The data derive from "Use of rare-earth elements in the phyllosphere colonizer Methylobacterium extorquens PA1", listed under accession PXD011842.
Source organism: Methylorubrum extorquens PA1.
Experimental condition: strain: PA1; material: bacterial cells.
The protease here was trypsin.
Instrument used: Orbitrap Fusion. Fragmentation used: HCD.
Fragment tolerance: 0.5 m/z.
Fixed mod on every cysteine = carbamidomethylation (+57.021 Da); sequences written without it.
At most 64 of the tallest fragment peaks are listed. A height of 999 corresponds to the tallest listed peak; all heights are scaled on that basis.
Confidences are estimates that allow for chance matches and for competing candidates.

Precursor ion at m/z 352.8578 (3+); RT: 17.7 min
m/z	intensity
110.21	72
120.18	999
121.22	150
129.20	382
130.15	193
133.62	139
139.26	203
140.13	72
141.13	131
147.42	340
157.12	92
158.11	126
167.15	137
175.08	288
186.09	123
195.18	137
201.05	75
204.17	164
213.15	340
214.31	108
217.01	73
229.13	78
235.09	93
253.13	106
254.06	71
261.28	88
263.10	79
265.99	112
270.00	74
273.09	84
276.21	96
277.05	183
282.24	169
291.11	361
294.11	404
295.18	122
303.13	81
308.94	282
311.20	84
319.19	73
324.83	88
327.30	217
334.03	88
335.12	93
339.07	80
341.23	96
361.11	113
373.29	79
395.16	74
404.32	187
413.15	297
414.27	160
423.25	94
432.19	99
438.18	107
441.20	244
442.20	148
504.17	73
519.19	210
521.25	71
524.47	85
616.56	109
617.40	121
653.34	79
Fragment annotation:
204.17: y(2) +GK
291.11: y(3) +S
404.32: y(4) +L
519.19: y(5) +D
308.94: y(6)^2 +P
294.11: b(2) +RH
441.20: b(3) +F
653.34: b(5) +PD
327.30: b(5)^2
186.09: y(2)-H2O
273.09: y(3)-H2O
373.29: y(7)-H2O^2
521.25: b(4)-NH3
413.15: a(3)
129.20: a(1) or y(1)-H2O
147.42: b(2)^2 or y(1)
110.21: H immonium
120.18: F immonium
Shortlist:
  RHFPDLSGK	very strong, 99%
Modifications: none
Monoisotopic mass: 1055.5512 Da
Intensity explained: 46%
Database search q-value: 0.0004
Neutral mass: 1055.552 Da